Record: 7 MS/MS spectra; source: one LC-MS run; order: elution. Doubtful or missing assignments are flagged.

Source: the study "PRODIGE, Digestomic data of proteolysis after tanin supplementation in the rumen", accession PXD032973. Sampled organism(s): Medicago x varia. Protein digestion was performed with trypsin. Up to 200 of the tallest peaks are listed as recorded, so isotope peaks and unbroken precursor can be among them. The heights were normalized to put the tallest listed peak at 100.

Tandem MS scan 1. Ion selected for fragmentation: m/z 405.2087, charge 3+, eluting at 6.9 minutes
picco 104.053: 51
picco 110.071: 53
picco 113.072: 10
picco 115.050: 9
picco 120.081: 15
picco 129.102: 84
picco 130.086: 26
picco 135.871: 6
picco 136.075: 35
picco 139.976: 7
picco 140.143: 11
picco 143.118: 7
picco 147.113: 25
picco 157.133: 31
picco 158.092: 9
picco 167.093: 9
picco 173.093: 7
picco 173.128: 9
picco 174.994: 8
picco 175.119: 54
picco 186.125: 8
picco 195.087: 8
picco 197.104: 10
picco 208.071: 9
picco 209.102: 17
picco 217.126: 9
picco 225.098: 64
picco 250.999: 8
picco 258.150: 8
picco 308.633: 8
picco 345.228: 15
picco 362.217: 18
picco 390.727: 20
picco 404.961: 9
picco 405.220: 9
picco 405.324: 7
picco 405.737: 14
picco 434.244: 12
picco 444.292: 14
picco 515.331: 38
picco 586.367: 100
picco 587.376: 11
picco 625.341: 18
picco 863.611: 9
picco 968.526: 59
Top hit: GGMTSH(+57.02)AAVVAR
Confidence: 0.75
Interpreted peaks:
175.119	y1
345.228	y3
444.292	y4
515.331	y5
586.367	y6
390.727	y7(2+)
434.244	y8(2+)
968.526	y9
115.050	b2
158.092	y1-NH3
104.053	immonium M
110.071	immonium H
587.376	y6+i

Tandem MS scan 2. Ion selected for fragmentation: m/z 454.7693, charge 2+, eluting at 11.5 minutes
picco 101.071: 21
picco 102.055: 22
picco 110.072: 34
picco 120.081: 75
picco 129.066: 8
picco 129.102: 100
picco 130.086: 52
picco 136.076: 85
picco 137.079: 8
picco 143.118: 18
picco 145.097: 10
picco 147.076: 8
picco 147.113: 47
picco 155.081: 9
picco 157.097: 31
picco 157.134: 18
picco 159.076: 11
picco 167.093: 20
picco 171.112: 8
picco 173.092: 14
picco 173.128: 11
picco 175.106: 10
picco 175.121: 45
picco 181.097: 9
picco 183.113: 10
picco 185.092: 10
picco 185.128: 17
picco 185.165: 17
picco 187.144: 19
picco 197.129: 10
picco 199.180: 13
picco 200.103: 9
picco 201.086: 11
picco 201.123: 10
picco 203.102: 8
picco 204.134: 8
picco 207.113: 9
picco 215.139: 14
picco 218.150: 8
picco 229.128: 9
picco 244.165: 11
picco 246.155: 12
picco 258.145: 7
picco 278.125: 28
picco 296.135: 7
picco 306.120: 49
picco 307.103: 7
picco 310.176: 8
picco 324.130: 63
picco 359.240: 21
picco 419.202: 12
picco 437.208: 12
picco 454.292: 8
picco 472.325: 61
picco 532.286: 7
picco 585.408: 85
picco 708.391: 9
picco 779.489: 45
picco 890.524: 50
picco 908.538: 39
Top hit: EH(+57.02)ILLAR
Confidence: 0.70
Interpreted peaks:
175.121	y1
246.155	y2
359.240	y3
472.325	y4
585.408	y5
779.489	y6
324.130	b2
229.128	y2-NH3
306.120	b2-H2O
419.202	b3-H2O
532.286	b4-H2O
102.055	a1
296.135	a2
110.072	immonium H

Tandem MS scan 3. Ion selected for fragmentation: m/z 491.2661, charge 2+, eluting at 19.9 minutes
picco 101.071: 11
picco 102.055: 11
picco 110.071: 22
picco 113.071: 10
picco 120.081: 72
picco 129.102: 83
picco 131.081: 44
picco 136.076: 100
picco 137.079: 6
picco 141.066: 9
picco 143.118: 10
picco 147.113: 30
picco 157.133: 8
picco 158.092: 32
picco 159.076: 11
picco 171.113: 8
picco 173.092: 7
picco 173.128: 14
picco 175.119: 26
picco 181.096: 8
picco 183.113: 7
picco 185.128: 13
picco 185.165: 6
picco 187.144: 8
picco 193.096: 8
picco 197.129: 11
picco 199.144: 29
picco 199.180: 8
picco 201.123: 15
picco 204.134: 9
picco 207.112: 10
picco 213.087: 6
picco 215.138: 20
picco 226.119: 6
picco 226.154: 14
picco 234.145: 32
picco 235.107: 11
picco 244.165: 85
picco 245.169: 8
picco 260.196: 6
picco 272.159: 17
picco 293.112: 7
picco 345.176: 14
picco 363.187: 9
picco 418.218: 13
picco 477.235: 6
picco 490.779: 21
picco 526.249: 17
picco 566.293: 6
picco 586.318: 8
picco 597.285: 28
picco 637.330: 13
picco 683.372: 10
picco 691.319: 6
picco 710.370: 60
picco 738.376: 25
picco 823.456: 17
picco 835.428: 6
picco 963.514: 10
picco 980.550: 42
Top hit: TVATSDFLK
Confidence: 0.20
Could also be: (+57.02)-TLSAYLEK [0.10]
More than one sequence is compatible with the scan.
Interpreted peaks (top candidate):
147.113	y1
260.196	y2
710.370	y6
201.123	b2
272.159	b3
129.102	y1-H2O
183.113	b2-H2O
173.128	a2
244.165	a3
120.081	immonium F
245.169	a3+i

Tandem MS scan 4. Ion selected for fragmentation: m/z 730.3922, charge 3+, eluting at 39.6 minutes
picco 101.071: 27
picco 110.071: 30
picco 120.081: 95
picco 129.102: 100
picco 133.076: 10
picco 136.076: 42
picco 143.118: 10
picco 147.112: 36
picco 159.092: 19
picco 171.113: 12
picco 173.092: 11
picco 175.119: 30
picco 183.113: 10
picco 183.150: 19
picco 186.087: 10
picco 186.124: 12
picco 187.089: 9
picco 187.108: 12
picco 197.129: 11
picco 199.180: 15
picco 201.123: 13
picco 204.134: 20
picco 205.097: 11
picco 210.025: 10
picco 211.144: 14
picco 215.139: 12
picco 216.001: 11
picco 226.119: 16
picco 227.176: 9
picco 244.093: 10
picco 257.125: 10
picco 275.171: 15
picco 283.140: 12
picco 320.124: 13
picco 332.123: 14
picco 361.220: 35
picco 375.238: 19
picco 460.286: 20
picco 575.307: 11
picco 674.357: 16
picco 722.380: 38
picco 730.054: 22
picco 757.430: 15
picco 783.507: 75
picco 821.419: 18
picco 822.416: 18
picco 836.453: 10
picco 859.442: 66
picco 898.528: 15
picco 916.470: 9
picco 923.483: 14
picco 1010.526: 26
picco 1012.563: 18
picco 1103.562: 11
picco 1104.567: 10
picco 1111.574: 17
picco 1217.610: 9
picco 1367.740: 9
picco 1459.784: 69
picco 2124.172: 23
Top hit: KGELM(+15.99)VFPQGLLHFQATAGK selected as M+1
Confidence: 0.99
Interpreted peaks:
147.112	y1
204.134	y2
275.171	y3
575.307	y6
722.380	y7
859.442	y8
1367.740	y13
186.124	b2
674.357	b6
821.419	b7
1103.562	b10
129.102	y1-H2O
187.108	y2-NH3
730.054	precursor(3+)
283.140	int. PQG
101.071	immonium Q
110.071	immonium H
120.081	immonium F
822.416	b7+i
1104.567	b10+i

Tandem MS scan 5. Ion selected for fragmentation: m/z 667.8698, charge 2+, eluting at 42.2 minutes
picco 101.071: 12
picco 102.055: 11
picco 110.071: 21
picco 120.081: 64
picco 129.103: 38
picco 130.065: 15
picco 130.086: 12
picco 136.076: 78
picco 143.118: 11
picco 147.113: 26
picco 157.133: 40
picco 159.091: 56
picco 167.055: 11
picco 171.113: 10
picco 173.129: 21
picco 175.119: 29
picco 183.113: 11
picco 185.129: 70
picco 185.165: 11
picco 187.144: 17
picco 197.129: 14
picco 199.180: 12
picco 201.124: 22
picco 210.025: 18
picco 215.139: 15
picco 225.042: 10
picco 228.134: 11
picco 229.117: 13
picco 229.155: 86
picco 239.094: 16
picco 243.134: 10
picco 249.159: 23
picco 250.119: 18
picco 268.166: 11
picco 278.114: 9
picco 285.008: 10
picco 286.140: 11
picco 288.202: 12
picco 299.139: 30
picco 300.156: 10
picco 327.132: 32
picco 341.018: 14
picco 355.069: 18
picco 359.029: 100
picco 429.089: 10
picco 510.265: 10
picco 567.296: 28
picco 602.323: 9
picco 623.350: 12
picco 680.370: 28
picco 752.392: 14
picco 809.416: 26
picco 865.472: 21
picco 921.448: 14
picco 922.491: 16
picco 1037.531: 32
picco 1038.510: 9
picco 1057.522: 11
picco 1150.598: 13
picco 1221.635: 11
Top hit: LALD(+57.02)LEIATYR
Confidence: 0.50
Could also be: LALDLE(+57.02)IATYR [0.20]
The doubt is over which residue is modified.
Interpreted peaks (top candidate):
175.119	y1
510.265	y4
623.350	y5
752.392	y6
865.472	y7
1037.531	y8
1150.598	y9
1221.635	y10
185.129	b2
567.296	y9-NH3(2+)
602.323	y10-H2O(2+)
157.133	a2
102.055	immonium E
136.076	immonium Y

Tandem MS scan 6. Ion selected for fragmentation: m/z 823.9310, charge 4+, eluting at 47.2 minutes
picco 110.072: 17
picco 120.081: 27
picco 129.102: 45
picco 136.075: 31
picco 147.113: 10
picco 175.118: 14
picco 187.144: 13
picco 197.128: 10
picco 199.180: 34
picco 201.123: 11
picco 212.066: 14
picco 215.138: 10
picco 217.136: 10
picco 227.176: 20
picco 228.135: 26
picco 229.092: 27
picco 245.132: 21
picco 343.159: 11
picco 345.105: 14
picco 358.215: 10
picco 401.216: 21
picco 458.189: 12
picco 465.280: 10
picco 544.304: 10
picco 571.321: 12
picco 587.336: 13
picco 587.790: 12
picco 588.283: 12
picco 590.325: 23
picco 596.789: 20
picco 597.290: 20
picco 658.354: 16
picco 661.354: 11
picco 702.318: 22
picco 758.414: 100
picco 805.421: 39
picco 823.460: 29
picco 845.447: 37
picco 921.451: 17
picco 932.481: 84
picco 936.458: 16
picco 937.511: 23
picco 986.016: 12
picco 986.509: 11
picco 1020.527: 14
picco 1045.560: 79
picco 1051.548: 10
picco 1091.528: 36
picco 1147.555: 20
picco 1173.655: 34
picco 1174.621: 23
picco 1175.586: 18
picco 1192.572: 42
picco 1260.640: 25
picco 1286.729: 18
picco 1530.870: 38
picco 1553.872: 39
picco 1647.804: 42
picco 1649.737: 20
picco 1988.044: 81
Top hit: IITHPNFNGN(-17.03)TLDNDIMLIKLSSPATLNSR
Confidence: 0.25
Could also be: IITHPNFN(-17.03)GNTLDNDIMLIKLSSPATLNSR [0.25]; IITHPN(-17.03)FNGNTLDNDIMLIKLSSPATLNSR [0.25]
The doubt is over which residue is modified.
Interpreted peaks (top candidate):
175.118	y1
590.325	y5
758.414	y7
845.447	y8
932.481	y9
1045.560	y10
1173.655	y11
587.336	y11(2+)
1286.729	y12
1530.870	y14
1988.044	y18
227.176	b2
465.280	b4
1091.528	b10
1192.572	b11
596.789	b11(2+)
1649.737	b15
986.016	y18-NH3(2+)
587.790	b11-H2O(2+)
588.283	b11-NH3(2+)
199.180	a2
187.144	int. IT-CO
197.128	int. IT-H2O
201.123	int. LS
215.138	int. IT
217.136	int. IM-CO
228.135	int. LN
245.132	int. IM
343.159	int. LDN
345.105	int. DND
358.215	int. IML
458.189	int. LDND
110.072	immonium H
120.081	immonium F
597.290	b11(2+)+i
986.509	y18-NH3(2+)+i

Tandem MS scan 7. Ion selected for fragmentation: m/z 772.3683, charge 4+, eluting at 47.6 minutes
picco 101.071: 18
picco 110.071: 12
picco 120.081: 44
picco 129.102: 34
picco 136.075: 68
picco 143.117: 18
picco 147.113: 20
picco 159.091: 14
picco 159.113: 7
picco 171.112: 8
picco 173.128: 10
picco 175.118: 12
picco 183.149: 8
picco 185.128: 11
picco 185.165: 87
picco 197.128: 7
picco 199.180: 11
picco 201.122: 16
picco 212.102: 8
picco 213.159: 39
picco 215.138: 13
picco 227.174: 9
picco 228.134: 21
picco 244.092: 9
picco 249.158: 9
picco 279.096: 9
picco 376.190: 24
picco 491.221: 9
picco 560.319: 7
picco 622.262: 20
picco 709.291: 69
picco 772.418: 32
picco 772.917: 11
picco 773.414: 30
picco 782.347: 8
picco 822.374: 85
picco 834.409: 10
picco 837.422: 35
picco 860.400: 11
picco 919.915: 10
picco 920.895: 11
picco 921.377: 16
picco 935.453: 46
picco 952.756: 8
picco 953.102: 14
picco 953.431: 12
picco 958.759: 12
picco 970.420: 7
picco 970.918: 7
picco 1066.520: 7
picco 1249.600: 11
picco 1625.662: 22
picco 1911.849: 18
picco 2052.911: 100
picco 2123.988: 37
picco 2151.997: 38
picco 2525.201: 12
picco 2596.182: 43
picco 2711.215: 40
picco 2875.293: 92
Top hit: VLYDAEISQIHQSVTDTNVILSMDNSR plus a potassium ion in place of a proton (+37.956 Da), site not determined
Confidence: 0.40
Interpreted peaks:
175.118	y1
376.190	y3
491.221	y4
622.262	y5
709.291	y6
822.374	y7
935.453	y8
1249.600	y11
2525.201	y22
2596.182	y23
958.759	y25(3+)
213.159	b2
2052.911	b18
2151.997	b19
2711.215	b24
185.165	a2
2123.988	a19
173.128	int. IS-CO
199.180	int. IL-CO
201.122	int. IS
227.174	int. IL
279.096	int. YD
101.071	immonium Q
110.071	immonium H
136.075	immonium Y